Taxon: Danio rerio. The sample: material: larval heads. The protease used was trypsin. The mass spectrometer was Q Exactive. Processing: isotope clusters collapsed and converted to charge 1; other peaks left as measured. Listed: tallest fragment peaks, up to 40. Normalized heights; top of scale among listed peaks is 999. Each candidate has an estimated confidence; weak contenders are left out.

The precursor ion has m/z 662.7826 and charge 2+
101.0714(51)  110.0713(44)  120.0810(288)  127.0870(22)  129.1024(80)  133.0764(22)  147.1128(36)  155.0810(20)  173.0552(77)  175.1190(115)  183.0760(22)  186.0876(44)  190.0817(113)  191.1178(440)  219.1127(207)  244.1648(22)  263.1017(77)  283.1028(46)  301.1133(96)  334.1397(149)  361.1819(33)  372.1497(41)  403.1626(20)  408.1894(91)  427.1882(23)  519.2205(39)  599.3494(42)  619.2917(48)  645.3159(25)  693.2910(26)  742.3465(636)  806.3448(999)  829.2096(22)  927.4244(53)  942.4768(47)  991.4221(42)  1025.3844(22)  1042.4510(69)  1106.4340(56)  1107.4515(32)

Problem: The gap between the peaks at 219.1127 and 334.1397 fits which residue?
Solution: A difference of 115.0270 is observed; it matches aspartate (D), residue mass 115.0269.

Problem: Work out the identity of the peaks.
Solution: 175.1190: y(1) +R, 361.1819: y(3) +GE, 693.2910: y(6) +GQM(+15.99), 806.3448: y(7) +P(+15.99), 991.4221: y(9) +GQ, 219.1127: b(2) +AF, 334.1397: b(3) +D, 519.2205: b(5) +GQ, 742.3465: y(7)-CH4SO, 927.4244: y(9)-CH4SO, 1042.4510: y(10)-CH4SO, 191.1178: a(2), 173.0552: DG internal, 186.0876: GQ internal, 263.1017: FD internal, 301.1133: DGQ internal, 101.0714: imm. Q, 120.0810: imm. F

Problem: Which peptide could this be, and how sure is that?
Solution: AFDGQP(+15.99)GQM(+15.99)GER
Probability correct: 90%

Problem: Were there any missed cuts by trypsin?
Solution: No site was missed.

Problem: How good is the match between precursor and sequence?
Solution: The theoretical value, m/z 662.7830, yields a relative error of -0.5 ppm.

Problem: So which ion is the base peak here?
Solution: Assignment for m/z 806.3448: y(7), i.e. the last 7 residues (PGQMGER), charge 1+.

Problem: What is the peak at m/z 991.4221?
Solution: m/z 991.4221 corresponds to y(9), i.e. the last 9 residues (GQPGQMGER), charge 1+.